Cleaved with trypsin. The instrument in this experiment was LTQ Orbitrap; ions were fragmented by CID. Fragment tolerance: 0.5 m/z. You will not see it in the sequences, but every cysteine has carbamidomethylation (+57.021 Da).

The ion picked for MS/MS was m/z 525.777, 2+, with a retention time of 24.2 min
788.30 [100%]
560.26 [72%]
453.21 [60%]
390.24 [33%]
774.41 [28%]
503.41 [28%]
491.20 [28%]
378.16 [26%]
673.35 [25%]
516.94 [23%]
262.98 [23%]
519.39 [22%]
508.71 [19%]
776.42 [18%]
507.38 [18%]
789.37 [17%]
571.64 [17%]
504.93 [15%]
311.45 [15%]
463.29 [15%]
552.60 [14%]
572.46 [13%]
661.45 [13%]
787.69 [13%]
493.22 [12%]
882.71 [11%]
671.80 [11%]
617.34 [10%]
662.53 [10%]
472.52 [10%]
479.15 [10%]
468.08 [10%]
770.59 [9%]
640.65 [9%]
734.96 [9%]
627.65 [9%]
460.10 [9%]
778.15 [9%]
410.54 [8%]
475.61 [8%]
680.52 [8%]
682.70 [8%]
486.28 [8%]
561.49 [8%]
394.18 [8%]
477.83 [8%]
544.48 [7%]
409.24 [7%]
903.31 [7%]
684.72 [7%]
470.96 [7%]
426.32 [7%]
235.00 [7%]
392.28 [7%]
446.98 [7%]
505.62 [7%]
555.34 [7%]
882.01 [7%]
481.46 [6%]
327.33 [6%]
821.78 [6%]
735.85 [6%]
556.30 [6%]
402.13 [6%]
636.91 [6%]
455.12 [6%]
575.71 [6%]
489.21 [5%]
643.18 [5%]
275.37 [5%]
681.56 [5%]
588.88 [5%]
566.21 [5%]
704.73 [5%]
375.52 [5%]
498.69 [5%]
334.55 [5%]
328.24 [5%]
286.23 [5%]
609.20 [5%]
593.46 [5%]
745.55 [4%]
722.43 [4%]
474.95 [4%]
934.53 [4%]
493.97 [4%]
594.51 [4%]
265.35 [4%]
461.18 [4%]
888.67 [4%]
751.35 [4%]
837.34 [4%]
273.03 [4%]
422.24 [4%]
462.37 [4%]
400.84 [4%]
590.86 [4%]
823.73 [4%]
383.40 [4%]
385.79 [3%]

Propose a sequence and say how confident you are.
* VYDIGIDQK	very strong

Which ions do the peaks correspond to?
390.24 [y3], 503.41 [y4], 560.26 [y5], 673.35 [y6], 788.30 [y7], 262.98 [b2], 378.16 [b3], 491.20 [b4], 661.45 [b6], 776.42 [b7], 486.28 [y4-NH3], 516.94 [parent-H2O++], 789.37 [y7 isotope]

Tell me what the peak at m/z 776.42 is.
The m/z 776.42 peak is b7, meaning the first 7 residues (VYDIGID), charge 1+.